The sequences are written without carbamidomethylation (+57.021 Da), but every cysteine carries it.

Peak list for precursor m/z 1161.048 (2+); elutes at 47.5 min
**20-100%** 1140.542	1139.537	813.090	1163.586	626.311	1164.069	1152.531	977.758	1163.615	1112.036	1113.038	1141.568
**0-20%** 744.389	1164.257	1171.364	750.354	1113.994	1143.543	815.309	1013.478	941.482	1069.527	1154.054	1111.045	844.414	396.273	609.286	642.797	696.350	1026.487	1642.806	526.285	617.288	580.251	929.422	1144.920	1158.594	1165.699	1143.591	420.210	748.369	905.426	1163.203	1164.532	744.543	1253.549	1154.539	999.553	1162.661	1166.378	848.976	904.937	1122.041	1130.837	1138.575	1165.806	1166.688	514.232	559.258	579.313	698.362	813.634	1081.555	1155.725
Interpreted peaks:
420.210	y4
580.251	y5
626.311	b6
750.354	y7
844.414	b8
904.937	y17(2+)
1081.555	y10
1111.045	y21(2+)
1138.575	y11
1152.531	precursor-NH3(2+)
1642.806	b16
Best match: [+43.0058]-GPVTDLAFSHDGAFLAVCDASK
ID confidence: 0.40

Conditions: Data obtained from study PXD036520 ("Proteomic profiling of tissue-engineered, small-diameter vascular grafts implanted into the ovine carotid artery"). The sample was prepared from Ovis aries. Cleaved with trypsin. Analysis was carried out on timsTOF Pro.